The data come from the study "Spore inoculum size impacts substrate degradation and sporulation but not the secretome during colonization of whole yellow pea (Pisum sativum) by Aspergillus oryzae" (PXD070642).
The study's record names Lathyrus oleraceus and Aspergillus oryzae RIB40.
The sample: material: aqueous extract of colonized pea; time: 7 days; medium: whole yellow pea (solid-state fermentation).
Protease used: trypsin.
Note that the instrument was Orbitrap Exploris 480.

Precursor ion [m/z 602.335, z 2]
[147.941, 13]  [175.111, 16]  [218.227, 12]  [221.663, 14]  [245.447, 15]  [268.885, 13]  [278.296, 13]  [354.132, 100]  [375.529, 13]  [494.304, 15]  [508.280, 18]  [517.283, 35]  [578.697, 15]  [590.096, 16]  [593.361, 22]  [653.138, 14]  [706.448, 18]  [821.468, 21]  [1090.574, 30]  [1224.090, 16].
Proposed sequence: IGPDDLVSFIK (prob. 0.99)
Formula: C56H90N12O17; Theoretical neutral mass: 1202.6547 Da; Bond coverage: 6 of 10; Protein match: Probable glucan endo-1,3-beta-glucosidase eglC (eglC, Q2UUZ1); Location: 146-156; Neutral mass: 1202.655 Da; Specificity: one end was not made by the enzyme
Peak annotations: 494.304 is y4, 508.280 is y9-H2O²⁺, 517.283 is y9²⁺, 593.361 is y5, 706.448 is y6, 821.468 is y7, 1090.574 is y10